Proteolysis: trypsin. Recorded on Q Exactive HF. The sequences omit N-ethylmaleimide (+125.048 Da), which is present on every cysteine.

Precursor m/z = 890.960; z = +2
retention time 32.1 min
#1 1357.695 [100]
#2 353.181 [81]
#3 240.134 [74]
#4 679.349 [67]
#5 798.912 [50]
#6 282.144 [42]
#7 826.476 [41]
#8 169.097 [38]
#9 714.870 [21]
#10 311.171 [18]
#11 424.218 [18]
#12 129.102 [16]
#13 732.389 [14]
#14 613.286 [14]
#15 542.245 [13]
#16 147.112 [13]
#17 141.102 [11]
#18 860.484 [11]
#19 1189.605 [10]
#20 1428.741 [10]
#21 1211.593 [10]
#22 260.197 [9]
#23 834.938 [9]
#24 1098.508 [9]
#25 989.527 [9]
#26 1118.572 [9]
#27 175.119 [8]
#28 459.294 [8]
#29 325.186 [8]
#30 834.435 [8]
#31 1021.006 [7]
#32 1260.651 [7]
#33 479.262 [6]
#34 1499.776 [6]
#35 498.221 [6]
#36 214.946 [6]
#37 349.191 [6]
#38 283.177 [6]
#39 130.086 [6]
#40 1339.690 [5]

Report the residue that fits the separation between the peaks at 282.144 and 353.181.
Measured gap 71.037 versus residue mass 71.037: a match to alanine (A).

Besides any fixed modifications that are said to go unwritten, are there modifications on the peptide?
Yes, as follows: acetylation on the N-terminus.

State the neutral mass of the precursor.
The neutral mass is 1779.905 Da, from (m/z − 1.00728) × 2.

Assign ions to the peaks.
ion	m/z
y1 +K	147.112
y2 +L	260.197
y4 +AQ	459.294
y7 +GSE	732.389
y8 +K	860.484
y9 +E	989.527
y10 +E	1118.572
y11 +A	1189.605
y12 +A	1260.651
y13 +P	1357.695
y13++	679.349
y14 +A	1428.741
y14++	714.870
y15 +A	1499.776
y16++ +P	798.912
y17++ +A	834.435
b3 +(+42.01)-AAP	282.144
b4 +A	353.181
b5 +A	424.218
y1-H2O	129.102
y1-NH3	130.086
y13-H2O	1339.690
a4	325.186
AP-CO internal	141.102
AP internal	169.097
APA internal	240.134
APAA internal	311.171
PAAPAA internal	479.262
PAAEE internal	498.221
y17++ isotope	834.938

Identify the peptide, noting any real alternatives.
- (+42.01)-AAPAAPAAEEKGSEAQLK | secure

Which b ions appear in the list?
b3, b4 and b5.

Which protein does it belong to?
1,4-alpha-glucan branching enzyme (Gbe1, A0A0G2JTB2), residues 2 to 19.

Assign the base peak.
Ion y13 is the peak at m/z 1357.695: the last 13 residues (PAAEEKGSEAQLK), charge 1+.